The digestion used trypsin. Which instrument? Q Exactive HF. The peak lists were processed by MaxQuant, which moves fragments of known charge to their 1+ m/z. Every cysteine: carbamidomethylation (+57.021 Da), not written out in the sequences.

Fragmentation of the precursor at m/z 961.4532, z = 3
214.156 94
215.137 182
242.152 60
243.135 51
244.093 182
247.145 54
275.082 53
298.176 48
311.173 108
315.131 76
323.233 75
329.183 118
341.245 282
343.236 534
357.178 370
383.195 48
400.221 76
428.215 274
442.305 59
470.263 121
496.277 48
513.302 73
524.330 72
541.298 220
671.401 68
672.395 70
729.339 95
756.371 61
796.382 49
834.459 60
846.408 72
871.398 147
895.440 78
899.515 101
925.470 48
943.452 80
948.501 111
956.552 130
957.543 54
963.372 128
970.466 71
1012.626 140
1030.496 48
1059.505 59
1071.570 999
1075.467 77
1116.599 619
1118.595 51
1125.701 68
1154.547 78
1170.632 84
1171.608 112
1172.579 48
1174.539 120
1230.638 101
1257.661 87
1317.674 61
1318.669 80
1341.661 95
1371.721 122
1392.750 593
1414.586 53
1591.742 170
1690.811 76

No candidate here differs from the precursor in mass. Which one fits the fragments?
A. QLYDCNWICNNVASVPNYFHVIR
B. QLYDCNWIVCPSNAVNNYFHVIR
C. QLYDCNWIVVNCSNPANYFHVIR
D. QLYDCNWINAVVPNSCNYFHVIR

Answer: C (QLYDCNWIVVNCSNPANYFHVIR). Matched b and y ion counts: 6 for A, 7 for B, 12 for C and 6 for D.

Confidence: 99%
Peak annotations: 214.156 (a2), 242.152 (b2), 524.330 (y4), 671.401 (y5), 796.382 (y13^2+), 834.459 (y6), 895.440 (y15^2+), 948.501 (y7), 963.372 (b7-17), 1075.467 (b8-18), 1116.599 (y9), 1174.539 (b9-18), 1230.638 (y10), 1317.674 (y11), 1318.669 (y11 13C), 1591.742 (y13), 1690.811 (y14)